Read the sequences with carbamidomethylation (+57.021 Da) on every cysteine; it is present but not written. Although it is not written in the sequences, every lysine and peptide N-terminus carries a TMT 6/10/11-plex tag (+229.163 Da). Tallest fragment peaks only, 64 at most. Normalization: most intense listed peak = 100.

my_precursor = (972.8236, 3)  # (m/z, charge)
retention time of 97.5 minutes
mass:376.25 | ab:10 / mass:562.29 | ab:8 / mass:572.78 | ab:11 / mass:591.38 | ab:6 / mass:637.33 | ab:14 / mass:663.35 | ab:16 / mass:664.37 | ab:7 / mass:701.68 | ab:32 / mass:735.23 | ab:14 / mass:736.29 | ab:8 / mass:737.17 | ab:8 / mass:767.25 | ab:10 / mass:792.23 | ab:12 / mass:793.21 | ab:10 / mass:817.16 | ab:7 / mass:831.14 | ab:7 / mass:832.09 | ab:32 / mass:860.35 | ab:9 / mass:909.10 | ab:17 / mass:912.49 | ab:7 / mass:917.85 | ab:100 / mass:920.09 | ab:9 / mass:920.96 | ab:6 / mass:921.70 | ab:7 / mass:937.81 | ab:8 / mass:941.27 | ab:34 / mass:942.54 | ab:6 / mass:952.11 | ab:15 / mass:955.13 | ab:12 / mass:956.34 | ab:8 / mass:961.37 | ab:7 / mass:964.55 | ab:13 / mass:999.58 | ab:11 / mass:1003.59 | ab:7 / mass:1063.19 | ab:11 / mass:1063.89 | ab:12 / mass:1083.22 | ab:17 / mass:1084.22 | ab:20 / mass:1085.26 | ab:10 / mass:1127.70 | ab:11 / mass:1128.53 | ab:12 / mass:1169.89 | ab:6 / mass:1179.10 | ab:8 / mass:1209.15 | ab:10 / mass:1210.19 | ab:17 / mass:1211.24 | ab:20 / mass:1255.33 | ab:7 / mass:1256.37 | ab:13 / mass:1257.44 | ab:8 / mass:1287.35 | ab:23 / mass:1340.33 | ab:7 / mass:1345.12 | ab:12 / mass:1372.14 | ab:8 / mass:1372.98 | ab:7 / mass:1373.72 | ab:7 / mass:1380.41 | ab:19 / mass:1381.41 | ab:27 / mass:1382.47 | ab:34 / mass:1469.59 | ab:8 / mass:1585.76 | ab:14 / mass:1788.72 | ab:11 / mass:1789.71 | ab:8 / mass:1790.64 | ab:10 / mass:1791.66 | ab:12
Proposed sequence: DALQKEEEMEGDYQETWK
How sure: very high, 99%
Competing matches: none in contention
PTMs: only the fixed ones
Chemical formula: C119[13C]12H201N26[15N]3O43S
Calculated monoisotopic mass: 2915.4467 Da
Share of listed intensity explained: 32%
Cleavages seen: 10 of 17
Fragment matches:
b12++: 917.85
b8++: 701.68
y6: 1083.22
y3: 663.35
y13++: 952.11
y4: 792.23
b15++: 1127.70
b14++: 1063.19
y1: 376.25
b9++: 767.25
b11++: 860.35
y2: 562.29
y8: 1255.33
b10++: 831.14
a8: 1373.72
y3 isotope: 664.37

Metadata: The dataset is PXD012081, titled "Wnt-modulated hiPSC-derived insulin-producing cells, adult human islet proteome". The sample material stems from Homo sapiens. Sample details: run type: fraction series; material: hiPSC-derived pancreatic endocrine cells and adult pancreatic islets (mixed in TMT pool); extract: basic pH reversed-phase peptide fraction. Proteolysis was carried out with trypsin. Spectra were acquired by CID fragmentation; the instrument was Orbitrap Fusion. Fragment tolerance: 0.5 m/z.